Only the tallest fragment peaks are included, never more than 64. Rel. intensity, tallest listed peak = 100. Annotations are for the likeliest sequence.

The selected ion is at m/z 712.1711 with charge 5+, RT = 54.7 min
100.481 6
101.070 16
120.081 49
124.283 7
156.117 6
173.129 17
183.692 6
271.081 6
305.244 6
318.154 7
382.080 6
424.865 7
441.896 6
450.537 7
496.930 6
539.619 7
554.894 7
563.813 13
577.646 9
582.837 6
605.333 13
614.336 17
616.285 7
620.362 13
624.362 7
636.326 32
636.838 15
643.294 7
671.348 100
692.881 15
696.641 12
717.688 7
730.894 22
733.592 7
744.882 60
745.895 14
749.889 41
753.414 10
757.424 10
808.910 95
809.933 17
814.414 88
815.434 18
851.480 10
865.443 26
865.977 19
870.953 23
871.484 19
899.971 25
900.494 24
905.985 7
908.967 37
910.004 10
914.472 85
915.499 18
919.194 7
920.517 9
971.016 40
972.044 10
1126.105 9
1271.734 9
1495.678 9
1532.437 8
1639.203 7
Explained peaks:
- 620.362: y5
- 757.424: y6
- 636.326: y11++
- 692.881: y12++
- 749.889: y13++
- 814.414: y14++
- 870.953: y15++
- 914.472: y16++
- 971.016: y17++
- 563.813: b9++
- 614.336: b10++
- 671.348: b11++
- 744.882: b12++
- 496.930: b12+++
- 808.910: b13++
- 539.619: b13+++
- 865.443: b14++
- 908.967: b15++
- 899.971: b15-H2O++
- 101.070: immonium Q
- 120.081: immonium F
Candidate: RDNETLRQITNFQLSIENLDQSLAHYGRPK, 0.90
Modifications: none | Protein: Proto-oncogene vav (VAV1, P15498) | Protein positions: 375-404 | Protein's organism: Homo sapiens | Stretches of unproven order: R1-I9, D20-A24, Y26-K30

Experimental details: Organism of origin: Homo sapiens. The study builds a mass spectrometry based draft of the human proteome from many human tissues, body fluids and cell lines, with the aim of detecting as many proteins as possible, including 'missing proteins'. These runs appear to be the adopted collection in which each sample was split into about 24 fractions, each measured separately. The proteins were cleaved with trypsin. Fragmentation by HCD.